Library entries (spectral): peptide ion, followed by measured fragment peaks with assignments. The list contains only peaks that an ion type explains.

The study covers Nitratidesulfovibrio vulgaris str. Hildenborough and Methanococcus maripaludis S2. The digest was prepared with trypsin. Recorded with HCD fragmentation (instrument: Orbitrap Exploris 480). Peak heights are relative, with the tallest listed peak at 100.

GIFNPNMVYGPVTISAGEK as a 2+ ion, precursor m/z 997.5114
120.081 29 imm. F
129.103 3 y1-H2O
143.118 12 a2
147.113 3 y1
171.113 8 b2
184.108 3 internal-NP-CO
212.103 20 internal-NP
234.124 7 internal-FN-CO
262.119 25 internal-FN
300.172 2 b3-H2O
318.182 13 b3
326.149 2 internal-NPN
333.177 8 y3
343.144 23 internal-PNM
404.217 8 y4
414.217 6 b4-H2O
432.225 7 b4
442.212 16 internal-PNMV
457.187 5 internal-NPNM
491.247 27 y5
512.251 4 b5-NH3
529.277 5 b5
626.293 18 b6-NH3
643.322 3 b6
662.299 2 internal-PNMVYG
705.379 15 y7
757.334 11 b7-NH3
773.389 2 y15-NH3 2+
774.363 7 b7
781.899 15 y15 2+
782.402 16 y15 2+ isotope
830.411 3 y16-NH3 2+
838.926 2 y16 2+
856.406 6 b8-NH3
873.432 6 b8
901.500 27 y9
940.513 2 y10-H2O
958.522 70 y10
988.991 3 parent-NH3 2+
989.501 4 parent-NH3 2+ isotope
1103.566 3 y11-H2O
1121.585 100 y11
1220.654 37 y12
1351.697 17 y13
1465.730 8 y14
1545.763 2 y15-NH3
1562.792 30 y15
1676.847 2 y16
1677.837 2 y16 isotope
Confidence: 99%

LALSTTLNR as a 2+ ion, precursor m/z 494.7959
112.087 2 imm. R-NH3
157.134 45 a2
173.129 5 internal-LS-CO
175.119 8 y1
183.113 3 internal-LS-H2O
185.129 53 b2
201.124 9 internal-LS
289.163 4 y2
293.669 4 y5-H2O 2+
298.213 4 b3
402.247 9 y3
438.255 4 y8 2+
503.295 18 y4
604.342 38 y5
673.371 6 y6-H2O
691.375 100 y6
786.451 4 y7-H2O
804.460 72 y7
857.482 4 y8-H2O
875.499 36 y8
Confidence: 99%

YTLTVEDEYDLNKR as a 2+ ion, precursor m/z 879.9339
136.075 24 imm. Y
173.128 17 internal-TV-CO
175.119 25 y1
183.112 5 internal-TV-H2O
187.145 10 internal-TL-CO
201.122 17 internal-TV
215.137 15 internal-TL
237.123 25 a2
247.107 26 b2-H2O
265.121 29 b2
296.196 5 internal-LTV-H2O
303.213 8 y2
314.208 9 internal-LTV
360.191 32 b3-H2O
417.253 8 y3
461.240 36 b4-H2O
479.247 21 b4
530.339 23 y4
560.303 12 b5-H2O
640.807 16 y10 2+
645.361 14 y5
682.832 5 y11-NH3 2+
691.330 16 y11 2+
739.356 8 y12-NH3 2+
747.880 30 y12 2+
798.400 16 y13 2+
808.420 21 y6
870.921 21 parent-H2O 2+
937.474 33 y7
1052.506 52 y8
1163.522 12 y9-H2O
1164.511 14 y9-NH3
1181.543 100 y9
1280.613 52 y10
1381.660 41 y11
1494.714 10 y12
1495.720 10 y12 isotope
Confidence: 99%

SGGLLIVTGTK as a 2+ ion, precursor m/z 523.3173
117.066 10 a2
129.102 34 y1-H2O
130.086 20 y1-NH3
143.118 11 internal-GL-CO
145.061 16 b2
147.113 35 y1
171.113 5 internal-GL
199.181 15 internal-LL-CO
201.124 4 internal-VT
202.083 43 b3
227.176 8 internal-LL
228.134 4 internal-GGL
248.162 5 y2
284.196 4 internal-GLL
287.172 40 y3-H2O
297.156 6 b4-H2O
305.182 14 y3
315.167 31 b4
388.218 4 y4-H2O
400.257 10 a5
406.230 41 y4
410.239 5 b5-H2O
428.251 14 b5
487.288 4 y5-H2O
505.299 49 y5
541.340 5 b6
618.383 85 y6
713.455 5 y7-H2O
731.467 100 y7
901.573 16 y9
Confidence: 99%